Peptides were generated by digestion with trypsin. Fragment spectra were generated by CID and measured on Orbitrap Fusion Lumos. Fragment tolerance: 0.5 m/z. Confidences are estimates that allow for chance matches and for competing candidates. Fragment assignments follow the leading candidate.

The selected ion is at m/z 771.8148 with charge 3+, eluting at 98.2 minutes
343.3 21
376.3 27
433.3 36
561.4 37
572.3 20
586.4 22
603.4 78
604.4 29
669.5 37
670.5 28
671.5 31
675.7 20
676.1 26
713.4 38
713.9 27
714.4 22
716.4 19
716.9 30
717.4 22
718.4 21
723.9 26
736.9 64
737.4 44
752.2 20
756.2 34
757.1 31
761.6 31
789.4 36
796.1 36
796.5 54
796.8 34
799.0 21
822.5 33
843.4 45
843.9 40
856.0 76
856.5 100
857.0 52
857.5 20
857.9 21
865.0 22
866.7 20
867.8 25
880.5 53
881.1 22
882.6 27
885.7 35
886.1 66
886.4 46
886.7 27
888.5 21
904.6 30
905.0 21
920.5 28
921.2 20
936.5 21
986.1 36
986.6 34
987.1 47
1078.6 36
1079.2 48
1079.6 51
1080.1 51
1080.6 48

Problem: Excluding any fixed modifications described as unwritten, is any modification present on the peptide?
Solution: Yes, it is modified: a TMT 6/10/11-plex tag on the N-terminus, a TMT 6/10/11-plex tag on K8 and a TMT 6/10/11-plex tag on K15.

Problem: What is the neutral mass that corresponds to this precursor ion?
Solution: Subtract 1.00728 from the m/z and multiply the result by 3: 2312.423 Da.

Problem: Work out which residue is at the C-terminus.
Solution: That is lysine (K).

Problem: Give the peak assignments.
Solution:
* 376.3 = y1
* 603.4 = y3
* 789.4 = y5
* 888.5 = y6
* 716.9 = y9 2+
* 822.5 = y11 2+
* 936.5 = y13 2+
* 986.1 = y14 2+
* 343.3 = b1
* 882.6 = b6
* 713.4 = b9 2+
* 799.0 = b11 2+
* 856.5 = b12 2+
* 920.5 = b13 2+
* 586.4 = y3-NH3
* 604.4 = y3 iso1

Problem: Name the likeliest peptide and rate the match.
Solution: [+229.1629]-IVEVLVGK[+229.1629]EVADQVK[+229.1629] [near certain]